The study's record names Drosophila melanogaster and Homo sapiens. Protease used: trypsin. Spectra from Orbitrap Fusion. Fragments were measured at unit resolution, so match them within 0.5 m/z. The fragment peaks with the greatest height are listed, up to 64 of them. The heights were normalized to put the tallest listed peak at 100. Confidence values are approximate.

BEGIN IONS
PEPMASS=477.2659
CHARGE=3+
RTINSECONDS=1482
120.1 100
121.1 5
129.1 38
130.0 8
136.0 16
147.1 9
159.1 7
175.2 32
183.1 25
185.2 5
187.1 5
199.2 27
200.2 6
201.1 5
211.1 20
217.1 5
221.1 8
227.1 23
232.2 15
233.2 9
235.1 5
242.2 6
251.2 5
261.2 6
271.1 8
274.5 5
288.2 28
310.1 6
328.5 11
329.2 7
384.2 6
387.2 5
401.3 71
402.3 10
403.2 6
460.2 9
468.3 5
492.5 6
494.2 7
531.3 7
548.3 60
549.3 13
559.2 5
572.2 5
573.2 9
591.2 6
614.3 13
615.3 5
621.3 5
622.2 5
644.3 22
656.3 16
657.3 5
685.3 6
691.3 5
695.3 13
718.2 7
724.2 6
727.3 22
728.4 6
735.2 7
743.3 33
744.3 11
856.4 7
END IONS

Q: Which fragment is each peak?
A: 120.1 (imm. F), 136.0 (imm. Y), 175.2 (y1), 242.2 (b2), 271.1 (y2-NH3), 288.2 (y2), 387.2 (b3-H2O), 401.3 (y3), 402.3 (y3 isotope), 531.3 (y4-NH3), 548.3 (y4), 549.3 (y4 isotope), 621.3 (b5), 695.3 (y5)

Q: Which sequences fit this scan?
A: IKYSENFFLLR (prob. 99%)